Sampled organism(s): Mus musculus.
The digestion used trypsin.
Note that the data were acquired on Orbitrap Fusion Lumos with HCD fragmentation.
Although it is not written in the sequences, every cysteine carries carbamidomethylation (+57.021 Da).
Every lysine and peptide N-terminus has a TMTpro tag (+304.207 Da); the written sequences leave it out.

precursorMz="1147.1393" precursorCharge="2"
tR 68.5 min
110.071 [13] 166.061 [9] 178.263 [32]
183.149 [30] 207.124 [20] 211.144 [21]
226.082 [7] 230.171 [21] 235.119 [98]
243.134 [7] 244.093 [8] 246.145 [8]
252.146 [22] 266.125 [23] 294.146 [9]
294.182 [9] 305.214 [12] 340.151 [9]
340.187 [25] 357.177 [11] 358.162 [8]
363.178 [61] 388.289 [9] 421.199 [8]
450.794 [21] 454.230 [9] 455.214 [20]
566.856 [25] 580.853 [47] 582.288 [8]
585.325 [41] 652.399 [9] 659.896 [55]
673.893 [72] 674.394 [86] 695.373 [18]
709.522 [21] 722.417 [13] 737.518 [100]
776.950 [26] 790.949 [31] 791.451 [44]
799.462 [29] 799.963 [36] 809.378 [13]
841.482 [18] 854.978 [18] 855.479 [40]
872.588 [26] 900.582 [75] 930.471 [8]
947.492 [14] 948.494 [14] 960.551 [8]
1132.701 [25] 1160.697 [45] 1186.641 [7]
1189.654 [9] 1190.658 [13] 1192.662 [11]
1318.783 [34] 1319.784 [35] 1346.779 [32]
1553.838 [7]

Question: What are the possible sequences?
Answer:
* KYPYWPHQPIENL [near certain, 99%]

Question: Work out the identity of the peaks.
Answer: 110.071: imm(H) | 246.145: y2 | 305.214: cleaved tag | 340.187: int. PIE | 357.177: y3-18 | 358.162: y3-17 | 363.178: int. PHQ | 421.199: int. WPH | 454.230: int. PIEN | 585.325: y5 | 695.373: y6-18 | 709.522: a1 | 722.417: b6(2+) | 737.518: b1 | 790.949: b7(2+) | 791.451: b7(2+) iso1 | 809.378: int. PYWPHQ | 854.978: b8(2+) | 872.588: a2 | 900.582: b2 | 930.471: y8-17 | 947.492: y8 | 948.494: y8 iso1 | 1132.701: a4 | 1160.697: b4 | 1318.783: a5 | 1319.784: a5 iso1 | 1346.779: b5

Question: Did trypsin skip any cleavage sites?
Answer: 1 skipped, after K1.

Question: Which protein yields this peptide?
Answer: ATP synthase peripheral stalk subunit d, mitochondrial (Atp5pd, Q9DCX2), residues 149 to 161.

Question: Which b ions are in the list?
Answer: b1, b2, b4, b5, b6, b7 and b8.